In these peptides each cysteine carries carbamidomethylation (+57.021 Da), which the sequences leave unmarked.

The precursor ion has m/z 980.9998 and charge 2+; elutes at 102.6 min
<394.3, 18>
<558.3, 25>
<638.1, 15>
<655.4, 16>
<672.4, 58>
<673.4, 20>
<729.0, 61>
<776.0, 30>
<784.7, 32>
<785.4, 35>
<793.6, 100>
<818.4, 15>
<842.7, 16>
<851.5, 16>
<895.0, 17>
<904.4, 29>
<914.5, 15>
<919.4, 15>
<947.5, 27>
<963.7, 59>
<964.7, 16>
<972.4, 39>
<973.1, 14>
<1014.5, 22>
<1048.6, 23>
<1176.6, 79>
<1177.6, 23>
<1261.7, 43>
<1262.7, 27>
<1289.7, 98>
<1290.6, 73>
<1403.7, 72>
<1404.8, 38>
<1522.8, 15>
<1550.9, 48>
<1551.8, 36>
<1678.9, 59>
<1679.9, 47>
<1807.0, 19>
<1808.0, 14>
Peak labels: 558.3 y4 | 672.4 y5 +N | 785.4 y6 +I | 1014.5 y8 +TQ | 729.0 y11^2 +FR[+10.0083]E | 793.6 y12^2 +E | 818.4 b6 | 947.5 b7 +E | 1048.6 b8 +T | 1176.6 b9 +Q | 1289.7 b10 +I | 1403.7 b11 +N | 1550.9 b12 +F | 776.0 b12^2 | 1678.9 b13 +Q | 1807.0 b14 +Q | 394.3 y3-NH3 | 895.0 b14-H2O^2 | 1522.8 a12 | 655.4 y5-NH3 or y10^2 | 972.4 precursor-H2O^2 | 673.4 y5+i | 1177.6 b9+i | 1290.6 b10+i | 1404.8 b11+i | 1551.8 b12+i | 1679.9 b13+i | 1808.0 b14+i
Best match: LFDEFR[+10.0083]ETQINFQQK[+8.0142] [very high, 99%]
Modifications: a heavy SILAC label on R6 and a heavy SILAC label on K15 | Formula: C76[13C]12H131N17[15N]6O27 | Calculated monoisotopic mass: 1959.9809 Da | Precursor mass error: +2.1 ppm | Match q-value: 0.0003 | Measured neutral mass: 1959.985 Da

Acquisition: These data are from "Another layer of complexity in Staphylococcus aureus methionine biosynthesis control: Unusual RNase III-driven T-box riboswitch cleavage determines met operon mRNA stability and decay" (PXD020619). The biological source of the sample is Staphylococcus aureus subsp. aureus str. Newman. Protein cleavage by trypsin. Acquired with CID fragmentation. Fragment tolerance: 0.5 m/z.